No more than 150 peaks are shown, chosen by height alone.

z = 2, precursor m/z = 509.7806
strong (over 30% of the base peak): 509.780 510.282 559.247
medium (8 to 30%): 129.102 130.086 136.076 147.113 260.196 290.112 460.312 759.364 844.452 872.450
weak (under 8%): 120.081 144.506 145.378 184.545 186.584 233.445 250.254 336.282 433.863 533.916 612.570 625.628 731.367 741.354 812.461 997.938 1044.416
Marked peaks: {"129.10": "y1-H2O", "130.09": "y1-NH3", "147.11": "y1", "260.20": "y2", "460.31": "y4", "509.78": "parent++", "510.28": "parent++ isotope", "559.25": "b5", "731.37": "a7", "741.35": "b7-H2O", "759.36": "b7", "844.45": "a8", "872.45": "b8"}
ID: REGTDLSLK (probable)
Molecular formula: C42H75N13O16
Precursor error: +1.2 ppm
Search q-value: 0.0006
Protein match: Small ribosomal subunit protein uS4 (rpsD, A0A2K8UDT6)
Observed mass: 1017.547 Da
Order not shown by the fragments: R1-D5, L6-S7

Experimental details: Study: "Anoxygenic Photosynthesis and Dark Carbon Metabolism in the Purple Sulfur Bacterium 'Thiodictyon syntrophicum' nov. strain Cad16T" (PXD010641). The sample was taken from Candidatus Thiodictyon syntrophicum str. Cad16. Conditions of this sample: strain: Cad16T; genome: GCA_002813775.1; material: cells from in situ dialysis bag culture; medium: autotrophic Pfennig's medium II; setting: Lake Cadagno chemocline, in situ. Digestion protease: trypsin. Fragmentation: HCD; instrument: Q Exactive.